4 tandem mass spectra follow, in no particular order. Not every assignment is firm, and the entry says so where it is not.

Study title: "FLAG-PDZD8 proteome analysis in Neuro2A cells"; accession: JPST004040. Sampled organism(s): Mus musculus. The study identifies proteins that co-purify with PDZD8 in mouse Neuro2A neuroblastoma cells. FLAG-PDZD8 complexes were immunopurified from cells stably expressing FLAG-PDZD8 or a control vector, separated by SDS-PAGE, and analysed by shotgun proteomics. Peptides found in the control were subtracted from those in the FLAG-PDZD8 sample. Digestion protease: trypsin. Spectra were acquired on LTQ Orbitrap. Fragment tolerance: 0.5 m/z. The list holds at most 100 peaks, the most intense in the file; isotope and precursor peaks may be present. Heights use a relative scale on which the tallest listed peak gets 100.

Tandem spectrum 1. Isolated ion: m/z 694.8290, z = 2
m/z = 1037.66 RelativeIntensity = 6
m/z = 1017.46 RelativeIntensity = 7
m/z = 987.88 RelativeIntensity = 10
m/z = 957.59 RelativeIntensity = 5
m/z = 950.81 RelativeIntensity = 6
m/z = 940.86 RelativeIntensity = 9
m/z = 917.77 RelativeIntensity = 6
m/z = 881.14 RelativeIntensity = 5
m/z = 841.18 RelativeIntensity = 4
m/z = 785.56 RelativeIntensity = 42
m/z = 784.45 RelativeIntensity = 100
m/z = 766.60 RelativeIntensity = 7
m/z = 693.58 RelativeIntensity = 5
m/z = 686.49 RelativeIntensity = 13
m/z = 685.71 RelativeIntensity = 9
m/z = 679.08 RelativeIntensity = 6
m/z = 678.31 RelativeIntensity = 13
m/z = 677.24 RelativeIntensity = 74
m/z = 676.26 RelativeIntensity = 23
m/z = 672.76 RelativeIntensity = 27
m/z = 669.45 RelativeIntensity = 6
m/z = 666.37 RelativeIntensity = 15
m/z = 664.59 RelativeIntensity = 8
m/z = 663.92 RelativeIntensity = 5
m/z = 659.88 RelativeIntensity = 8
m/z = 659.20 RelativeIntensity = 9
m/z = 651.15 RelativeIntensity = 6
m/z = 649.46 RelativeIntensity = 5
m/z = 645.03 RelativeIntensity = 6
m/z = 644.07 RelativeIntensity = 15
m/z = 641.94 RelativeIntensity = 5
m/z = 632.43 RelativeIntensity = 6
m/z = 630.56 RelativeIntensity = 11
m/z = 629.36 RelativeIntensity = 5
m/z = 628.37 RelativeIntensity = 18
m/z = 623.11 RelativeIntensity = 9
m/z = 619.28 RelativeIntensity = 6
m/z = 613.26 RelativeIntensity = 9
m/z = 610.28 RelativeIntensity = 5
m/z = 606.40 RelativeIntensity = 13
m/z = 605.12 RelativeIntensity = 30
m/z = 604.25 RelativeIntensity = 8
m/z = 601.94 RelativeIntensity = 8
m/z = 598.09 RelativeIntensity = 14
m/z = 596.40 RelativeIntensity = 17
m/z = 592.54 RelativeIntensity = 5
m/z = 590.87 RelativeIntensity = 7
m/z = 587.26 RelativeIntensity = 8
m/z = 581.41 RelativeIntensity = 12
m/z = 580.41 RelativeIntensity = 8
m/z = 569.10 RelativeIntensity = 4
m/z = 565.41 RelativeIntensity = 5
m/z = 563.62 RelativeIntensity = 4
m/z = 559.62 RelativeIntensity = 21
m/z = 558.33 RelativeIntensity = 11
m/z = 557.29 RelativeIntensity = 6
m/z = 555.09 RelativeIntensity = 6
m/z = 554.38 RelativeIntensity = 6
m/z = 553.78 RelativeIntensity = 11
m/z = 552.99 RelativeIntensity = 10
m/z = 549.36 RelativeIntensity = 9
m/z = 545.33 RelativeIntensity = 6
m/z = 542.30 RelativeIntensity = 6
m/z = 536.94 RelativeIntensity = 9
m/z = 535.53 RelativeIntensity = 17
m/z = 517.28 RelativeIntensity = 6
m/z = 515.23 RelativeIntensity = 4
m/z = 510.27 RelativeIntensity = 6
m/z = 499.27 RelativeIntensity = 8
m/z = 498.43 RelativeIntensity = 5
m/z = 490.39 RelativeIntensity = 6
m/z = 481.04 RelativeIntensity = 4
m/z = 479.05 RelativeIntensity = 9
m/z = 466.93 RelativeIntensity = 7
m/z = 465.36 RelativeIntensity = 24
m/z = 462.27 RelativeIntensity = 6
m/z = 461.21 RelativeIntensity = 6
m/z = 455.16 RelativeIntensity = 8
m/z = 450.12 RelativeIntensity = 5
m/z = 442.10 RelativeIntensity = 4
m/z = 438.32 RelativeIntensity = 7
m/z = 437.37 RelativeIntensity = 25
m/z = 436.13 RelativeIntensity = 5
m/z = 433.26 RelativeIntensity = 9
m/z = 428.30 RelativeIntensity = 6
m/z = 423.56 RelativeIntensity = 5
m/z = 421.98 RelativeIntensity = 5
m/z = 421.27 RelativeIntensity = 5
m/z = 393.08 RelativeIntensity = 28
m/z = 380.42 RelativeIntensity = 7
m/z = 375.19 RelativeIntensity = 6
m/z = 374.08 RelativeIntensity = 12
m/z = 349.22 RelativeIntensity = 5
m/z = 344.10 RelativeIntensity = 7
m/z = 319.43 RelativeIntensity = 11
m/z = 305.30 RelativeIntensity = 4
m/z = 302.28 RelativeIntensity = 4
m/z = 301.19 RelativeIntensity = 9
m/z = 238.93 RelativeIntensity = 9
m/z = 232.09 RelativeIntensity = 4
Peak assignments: none
Best hit: no reliable match
Measured neutral mass: 1387.643 Da

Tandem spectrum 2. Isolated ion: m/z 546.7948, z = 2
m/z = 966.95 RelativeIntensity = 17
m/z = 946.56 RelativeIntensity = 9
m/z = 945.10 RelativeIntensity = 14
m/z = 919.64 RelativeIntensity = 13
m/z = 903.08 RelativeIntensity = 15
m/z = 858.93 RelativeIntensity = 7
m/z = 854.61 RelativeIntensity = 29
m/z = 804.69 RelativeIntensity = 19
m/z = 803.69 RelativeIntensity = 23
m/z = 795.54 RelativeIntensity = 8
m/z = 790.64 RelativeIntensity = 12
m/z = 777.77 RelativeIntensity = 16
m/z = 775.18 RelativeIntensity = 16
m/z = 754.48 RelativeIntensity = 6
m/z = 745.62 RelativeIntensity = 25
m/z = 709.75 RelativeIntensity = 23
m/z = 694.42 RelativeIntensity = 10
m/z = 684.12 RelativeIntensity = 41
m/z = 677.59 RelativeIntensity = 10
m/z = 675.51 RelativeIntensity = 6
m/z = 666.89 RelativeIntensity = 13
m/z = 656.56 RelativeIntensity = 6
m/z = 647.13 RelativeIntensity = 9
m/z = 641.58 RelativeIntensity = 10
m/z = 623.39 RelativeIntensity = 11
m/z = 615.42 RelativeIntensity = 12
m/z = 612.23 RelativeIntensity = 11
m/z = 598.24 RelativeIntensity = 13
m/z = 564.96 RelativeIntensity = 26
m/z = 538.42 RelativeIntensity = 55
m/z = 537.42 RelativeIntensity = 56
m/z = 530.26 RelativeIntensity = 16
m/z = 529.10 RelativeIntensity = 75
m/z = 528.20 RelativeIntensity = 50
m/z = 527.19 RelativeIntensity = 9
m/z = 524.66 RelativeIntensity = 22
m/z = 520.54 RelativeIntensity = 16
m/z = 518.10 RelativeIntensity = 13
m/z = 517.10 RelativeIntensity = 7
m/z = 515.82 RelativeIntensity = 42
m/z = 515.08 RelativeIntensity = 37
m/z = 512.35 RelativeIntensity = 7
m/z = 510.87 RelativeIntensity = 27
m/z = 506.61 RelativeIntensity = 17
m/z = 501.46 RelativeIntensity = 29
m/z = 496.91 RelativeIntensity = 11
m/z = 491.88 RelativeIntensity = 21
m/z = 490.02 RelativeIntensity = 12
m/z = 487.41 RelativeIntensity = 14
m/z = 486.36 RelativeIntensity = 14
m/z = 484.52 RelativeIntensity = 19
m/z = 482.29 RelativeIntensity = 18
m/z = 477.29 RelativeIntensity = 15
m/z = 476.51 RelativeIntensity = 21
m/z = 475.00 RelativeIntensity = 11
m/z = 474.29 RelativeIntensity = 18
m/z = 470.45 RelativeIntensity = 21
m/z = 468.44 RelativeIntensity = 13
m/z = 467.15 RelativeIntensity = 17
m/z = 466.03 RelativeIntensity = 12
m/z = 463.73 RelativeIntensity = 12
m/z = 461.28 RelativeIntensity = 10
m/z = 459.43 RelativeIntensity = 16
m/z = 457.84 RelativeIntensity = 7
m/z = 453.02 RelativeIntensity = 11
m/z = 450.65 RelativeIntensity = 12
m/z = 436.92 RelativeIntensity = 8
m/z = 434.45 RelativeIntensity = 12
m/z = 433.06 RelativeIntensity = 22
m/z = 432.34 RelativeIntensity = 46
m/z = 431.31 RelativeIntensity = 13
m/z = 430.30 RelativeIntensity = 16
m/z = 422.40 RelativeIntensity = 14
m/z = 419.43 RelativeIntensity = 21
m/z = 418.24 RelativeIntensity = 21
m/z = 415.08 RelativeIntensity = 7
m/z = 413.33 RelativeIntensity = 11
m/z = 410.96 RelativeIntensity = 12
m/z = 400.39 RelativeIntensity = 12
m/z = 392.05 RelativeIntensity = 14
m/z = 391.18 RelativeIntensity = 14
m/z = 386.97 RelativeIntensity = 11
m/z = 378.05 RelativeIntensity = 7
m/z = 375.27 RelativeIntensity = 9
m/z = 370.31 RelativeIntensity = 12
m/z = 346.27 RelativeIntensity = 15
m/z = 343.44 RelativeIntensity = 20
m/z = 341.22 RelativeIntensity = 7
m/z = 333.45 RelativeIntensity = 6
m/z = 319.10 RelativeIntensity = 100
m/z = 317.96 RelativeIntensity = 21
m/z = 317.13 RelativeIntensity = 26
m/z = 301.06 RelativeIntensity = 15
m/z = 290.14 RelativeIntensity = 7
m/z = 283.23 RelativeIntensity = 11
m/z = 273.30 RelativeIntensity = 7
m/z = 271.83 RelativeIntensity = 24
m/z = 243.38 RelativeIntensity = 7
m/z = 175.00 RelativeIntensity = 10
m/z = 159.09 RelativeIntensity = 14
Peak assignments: y2 +DR 290.14; y3 +K 418.24; y6 +AQK 745.62; y7 +L 858.93; b6 675.51; b7 +K 803.69; y2-NH3 273.30; y5-H2O 656.56; p-H2O²⁺ 537.42
Best hit: M[+15.9949]SLAQKKDR
Est. probability: 70%
Measured neutral mass: 1091.575 Da

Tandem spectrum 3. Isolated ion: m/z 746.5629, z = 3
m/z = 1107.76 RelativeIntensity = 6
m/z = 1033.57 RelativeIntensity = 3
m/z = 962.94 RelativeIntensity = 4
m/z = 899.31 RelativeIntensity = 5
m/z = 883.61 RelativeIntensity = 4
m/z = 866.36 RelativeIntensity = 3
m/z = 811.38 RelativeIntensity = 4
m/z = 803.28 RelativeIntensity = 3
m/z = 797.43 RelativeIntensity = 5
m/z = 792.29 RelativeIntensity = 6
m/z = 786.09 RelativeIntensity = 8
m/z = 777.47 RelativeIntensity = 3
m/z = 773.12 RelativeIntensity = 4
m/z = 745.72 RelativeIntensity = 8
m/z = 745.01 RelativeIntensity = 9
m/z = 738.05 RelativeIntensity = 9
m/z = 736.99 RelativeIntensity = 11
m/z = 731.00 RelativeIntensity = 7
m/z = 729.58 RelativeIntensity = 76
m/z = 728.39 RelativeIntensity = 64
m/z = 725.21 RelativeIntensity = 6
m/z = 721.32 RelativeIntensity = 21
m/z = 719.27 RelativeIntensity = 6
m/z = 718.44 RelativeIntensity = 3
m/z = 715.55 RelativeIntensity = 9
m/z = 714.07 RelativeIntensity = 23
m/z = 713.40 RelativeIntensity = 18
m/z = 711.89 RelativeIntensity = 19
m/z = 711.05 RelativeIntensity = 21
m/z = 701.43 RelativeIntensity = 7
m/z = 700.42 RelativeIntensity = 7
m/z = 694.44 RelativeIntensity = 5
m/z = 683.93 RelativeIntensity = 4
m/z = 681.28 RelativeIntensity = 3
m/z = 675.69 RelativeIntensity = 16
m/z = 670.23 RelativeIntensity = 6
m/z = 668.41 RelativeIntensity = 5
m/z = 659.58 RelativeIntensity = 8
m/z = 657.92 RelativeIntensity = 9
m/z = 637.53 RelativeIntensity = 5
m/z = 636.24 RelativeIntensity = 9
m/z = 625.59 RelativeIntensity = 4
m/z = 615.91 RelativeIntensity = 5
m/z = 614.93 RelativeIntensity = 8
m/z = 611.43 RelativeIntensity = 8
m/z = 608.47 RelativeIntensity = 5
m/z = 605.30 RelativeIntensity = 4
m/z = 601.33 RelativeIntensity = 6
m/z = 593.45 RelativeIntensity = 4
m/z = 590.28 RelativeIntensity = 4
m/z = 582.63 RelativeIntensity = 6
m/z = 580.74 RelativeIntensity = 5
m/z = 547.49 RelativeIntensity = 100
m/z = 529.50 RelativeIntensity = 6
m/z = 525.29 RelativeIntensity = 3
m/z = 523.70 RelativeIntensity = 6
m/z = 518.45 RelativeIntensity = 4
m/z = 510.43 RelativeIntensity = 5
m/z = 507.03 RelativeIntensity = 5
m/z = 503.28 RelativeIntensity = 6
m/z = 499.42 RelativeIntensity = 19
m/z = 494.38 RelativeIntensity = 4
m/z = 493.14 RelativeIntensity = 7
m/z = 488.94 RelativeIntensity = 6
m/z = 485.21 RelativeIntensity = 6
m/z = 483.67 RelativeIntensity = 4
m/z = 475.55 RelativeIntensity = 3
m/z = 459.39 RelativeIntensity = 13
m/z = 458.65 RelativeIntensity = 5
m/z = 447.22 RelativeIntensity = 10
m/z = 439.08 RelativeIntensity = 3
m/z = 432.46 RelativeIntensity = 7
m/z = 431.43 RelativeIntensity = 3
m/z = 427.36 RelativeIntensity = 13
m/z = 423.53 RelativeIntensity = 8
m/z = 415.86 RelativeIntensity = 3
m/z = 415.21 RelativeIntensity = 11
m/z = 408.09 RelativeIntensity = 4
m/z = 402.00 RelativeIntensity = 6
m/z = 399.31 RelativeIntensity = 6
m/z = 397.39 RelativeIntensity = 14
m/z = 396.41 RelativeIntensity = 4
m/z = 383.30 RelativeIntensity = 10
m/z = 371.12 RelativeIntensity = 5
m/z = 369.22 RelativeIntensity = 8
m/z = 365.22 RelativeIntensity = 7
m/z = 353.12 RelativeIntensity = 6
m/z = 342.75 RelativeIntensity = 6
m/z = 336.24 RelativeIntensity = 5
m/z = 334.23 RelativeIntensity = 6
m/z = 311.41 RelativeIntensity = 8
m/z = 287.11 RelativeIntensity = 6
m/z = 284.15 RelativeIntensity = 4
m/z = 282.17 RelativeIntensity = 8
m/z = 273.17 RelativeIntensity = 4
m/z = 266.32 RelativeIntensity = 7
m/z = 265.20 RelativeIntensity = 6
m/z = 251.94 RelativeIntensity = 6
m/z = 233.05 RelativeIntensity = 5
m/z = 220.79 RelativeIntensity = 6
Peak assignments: none
Best hit: unassigned
Measured neutral mass: 2236.667 Da

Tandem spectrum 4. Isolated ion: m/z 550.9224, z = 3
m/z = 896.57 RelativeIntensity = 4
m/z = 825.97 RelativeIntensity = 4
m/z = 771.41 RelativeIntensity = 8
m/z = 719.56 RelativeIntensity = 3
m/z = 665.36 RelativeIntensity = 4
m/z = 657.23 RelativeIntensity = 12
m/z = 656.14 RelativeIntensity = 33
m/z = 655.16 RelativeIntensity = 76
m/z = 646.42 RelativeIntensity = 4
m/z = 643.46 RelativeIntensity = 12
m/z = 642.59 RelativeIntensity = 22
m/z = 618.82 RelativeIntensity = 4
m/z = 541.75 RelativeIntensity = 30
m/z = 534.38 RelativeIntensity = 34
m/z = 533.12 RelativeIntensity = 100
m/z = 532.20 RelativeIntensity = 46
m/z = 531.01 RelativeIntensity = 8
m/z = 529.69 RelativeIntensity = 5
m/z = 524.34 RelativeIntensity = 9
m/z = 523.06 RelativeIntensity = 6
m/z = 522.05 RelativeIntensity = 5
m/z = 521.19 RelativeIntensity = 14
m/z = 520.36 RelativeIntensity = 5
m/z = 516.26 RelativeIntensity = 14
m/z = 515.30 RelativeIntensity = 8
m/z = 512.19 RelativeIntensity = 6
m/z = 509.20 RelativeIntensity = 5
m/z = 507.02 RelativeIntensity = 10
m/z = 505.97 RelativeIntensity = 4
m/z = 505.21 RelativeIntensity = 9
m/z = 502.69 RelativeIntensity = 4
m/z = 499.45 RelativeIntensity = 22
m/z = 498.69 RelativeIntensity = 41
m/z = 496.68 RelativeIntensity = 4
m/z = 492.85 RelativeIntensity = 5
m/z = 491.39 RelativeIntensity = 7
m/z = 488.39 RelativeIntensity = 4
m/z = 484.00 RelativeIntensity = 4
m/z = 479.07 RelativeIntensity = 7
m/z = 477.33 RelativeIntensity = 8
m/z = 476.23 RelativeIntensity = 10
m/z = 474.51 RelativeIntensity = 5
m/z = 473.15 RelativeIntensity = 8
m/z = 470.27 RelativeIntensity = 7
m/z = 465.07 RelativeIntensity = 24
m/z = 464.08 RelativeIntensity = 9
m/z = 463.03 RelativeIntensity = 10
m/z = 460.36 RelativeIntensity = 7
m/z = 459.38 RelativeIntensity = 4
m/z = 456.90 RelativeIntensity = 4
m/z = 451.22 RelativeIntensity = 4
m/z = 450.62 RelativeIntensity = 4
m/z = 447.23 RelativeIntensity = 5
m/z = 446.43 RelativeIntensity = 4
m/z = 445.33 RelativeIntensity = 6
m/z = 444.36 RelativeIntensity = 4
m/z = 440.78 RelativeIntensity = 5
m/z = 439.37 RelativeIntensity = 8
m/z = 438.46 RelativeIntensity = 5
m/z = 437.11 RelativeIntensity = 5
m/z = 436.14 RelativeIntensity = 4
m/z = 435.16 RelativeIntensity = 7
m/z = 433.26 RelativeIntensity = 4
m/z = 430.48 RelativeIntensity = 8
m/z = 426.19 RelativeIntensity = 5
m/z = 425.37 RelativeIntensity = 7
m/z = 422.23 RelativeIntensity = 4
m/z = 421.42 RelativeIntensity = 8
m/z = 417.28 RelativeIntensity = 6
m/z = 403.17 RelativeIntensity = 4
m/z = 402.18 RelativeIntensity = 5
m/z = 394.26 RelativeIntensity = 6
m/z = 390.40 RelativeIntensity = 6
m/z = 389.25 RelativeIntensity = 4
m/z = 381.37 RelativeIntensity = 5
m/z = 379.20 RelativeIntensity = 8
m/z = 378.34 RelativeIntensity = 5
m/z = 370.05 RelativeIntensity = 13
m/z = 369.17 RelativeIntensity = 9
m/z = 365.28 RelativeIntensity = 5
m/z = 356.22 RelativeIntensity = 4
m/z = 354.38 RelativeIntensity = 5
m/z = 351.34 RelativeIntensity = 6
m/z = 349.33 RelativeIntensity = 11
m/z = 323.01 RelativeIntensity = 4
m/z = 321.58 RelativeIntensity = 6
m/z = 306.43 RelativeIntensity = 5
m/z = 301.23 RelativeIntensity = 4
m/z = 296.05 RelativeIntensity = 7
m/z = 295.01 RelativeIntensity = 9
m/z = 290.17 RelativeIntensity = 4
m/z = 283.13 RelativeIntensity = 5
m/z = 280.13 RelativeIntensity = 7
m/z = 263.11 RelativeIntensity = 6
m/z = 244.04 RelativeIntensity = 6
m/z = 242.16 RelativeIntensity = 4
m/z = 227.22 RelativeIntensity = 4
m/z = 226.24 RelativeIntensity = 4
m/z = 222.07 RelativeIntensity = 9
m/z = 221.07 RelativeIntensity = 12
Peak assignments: none
Best hit: unassigned
Measured neutral mass: 1649.745 Da